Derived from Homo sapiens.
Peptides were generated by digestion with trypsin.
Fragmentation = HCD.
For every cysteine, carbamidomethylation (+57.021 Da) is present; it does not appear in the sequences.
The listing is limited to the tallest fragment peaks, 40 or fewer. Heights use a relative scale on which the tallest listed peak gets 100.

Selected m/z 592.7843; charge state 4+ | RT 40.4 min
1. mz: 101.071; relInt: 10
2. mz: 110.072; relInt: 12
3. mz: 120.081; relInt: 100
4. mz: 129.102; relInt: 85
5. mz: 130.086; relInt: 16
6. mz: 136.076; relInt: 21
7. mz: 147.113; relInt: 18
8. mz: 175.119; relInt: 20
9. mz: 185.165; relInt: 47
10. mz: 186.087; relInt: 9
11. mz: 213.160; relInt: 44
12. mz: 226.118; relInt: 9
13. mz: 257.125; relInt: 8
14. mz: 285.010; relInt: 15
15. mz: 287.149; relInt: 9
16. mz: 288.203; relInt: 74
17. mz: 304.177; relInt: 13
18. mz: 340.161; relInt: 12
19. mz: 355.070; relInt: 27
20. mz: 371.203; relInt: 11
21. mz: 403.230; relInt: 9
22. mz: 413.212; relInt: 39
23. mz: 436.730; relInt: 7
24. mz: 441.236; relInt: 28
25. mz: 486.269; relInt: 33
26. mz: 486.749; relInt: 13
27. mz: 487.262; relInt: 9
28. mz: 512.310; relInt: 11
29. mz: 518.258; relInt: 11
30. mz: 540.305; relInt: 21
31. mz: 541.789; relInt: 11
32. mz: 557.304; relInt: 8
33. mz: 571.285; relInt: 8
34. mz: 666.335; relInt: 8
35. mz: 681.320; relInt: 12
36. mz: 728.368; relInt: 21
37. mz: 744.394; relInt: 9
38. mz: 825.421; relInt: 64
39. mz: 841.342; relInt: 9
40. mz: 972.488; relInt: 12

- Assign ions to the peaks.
  Q immonium at 101.07, H immonium at 110.07, F immonium at 120.08, Y immonium at 136.08, y_1 at 175.12, internal GQA at 257.13, b_2-NH3 at 287.15, y_2 at 288.20, b_2 at 304.18, y_3 at 403.23, b_7²⁺ at 436.73, b_3 at 441.24, a_4 at 512.31, y_4 at 518.26, b_4 at 540.31, y_5 at 681.32, b_6 at 744.39

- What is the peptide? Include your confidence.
  FRHVFGQAVKNDQCYDDIR [very strong, 99%]

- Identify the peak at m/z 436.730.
  It is b_7²⁺ at m/z 436.730: the first 7 residues (FRHVFGQ), charge 2+.

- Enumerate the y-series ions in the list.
  y1, y2, y3, y4 and y5.

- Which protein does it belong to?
  Coronin-1C (CORO1C, Q9ULV4), residues 10 to 28.